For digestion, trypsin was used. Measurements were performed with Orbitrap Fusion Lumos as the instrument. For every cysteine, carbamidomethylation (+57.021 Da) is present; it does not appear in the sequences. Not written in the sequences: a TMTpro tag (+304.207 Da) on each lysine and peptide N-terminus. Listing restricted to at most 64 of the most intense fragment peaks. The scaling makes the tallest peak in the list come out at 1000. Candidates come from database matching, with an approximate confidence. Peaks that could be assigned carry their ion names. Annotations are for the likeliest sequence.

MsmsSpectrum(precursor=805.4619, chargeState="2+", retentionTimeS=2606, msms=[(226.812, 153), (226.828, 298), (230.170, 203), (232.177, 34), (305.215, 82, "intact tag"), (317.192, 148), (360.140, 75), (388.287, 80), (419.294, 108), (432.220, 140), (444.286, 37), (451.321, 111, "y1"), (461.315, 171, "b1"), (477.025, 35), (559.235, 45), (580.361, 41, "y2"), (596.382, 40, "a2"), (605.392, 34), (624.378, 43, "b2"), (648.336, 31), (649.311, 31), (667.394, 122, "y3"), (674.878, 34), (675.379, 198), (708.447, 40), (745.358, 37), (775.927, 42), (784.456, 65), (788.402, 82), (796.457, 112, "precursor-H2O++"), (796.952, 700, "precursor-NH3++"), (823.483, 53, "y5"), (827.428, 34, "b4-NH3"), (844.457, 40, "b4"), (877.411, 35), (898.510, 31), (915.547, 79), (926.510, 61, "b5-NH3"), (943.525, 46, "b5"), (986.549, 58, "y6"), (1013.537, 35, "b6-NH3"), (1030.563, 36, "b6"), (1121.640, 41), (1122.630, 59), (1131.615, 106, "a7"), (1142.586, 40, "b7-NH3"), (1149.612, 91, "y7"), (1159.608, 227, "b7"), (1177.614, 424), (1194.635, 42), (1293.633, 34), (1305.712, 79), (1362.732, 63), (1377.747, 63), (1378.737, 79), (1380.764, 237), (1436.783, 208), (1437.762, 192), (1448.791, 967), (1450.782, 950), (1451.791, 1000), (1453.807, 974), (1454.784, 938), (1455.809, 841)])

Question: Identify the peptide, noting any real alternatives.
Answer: {"RYYGVSEK": "firm, 99%"}

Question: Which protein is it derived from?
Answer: Small ribosomal subunit protein uS4A (rpsD1, Q6MJ35), residues 65 to 72.

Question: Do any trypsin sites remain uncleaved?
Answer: 1 skipped, after R1.

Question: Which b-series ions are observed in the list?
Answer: b1, b2, b4, b5, b6 and b7.

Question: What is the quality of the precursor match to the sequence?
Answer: Theory gives m/z 805.4633; the error is then -1.8 ppm.